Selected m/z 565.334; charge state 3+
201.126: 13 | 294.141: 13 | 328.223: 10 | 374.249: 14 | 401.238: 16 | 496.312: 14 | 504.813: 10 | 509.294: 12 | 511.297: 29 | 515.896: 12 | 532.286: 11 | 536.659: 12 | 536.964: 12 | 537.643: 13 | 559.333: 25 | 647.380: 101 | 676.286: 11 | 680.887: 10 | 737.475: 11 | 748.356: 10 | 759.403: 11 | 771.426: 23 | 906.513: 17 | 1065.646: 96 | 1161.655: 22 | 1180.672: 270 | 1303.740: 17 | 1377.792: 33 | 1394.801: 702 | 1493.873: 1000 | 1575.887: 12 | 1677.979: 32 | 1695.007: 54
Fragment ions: [(1493.873, "y13"), (1394.801, "y12"), (1180.672, "y10"), (647.380, "y11++"), (1065.646, "y9"), (1377.792, "y12-NH3"), (511.297, "y4"), (559.333, "prec-H2O+++"), (1303.740, "b12-NH3"), (401.238, "b4"), (496.312, "b5-H2O"), (201.126, "b2"), (737.475, "y6"), (328.223, "K[+86.0368]L internal"), (504.813, "y8++")]
Rank 1: SLVTLDGGK[+86.0368]LIHVQK (90%)
Mods: hydroxyisobutyrylation on K9
Elemental formula: C76H132N20O23
Matched intensity: 89%
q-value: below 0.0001
Protein: Fatty acid-binding protein, heart (Fabp3, P11404)
Residues: 83-97
Measured neutral mass: 1692.980 Da
Residues the ladder does not order: S1-L2, G8-K9, H12-K15

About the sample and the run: Organism of origin: Mus musculus. The sample: material: kidney. Proteins were proteolysed with trypsin. Analysis was carried out on timsTOF Pro. Processing: isotope clusters collapsed and converted to charge 1; other peaks left as measured.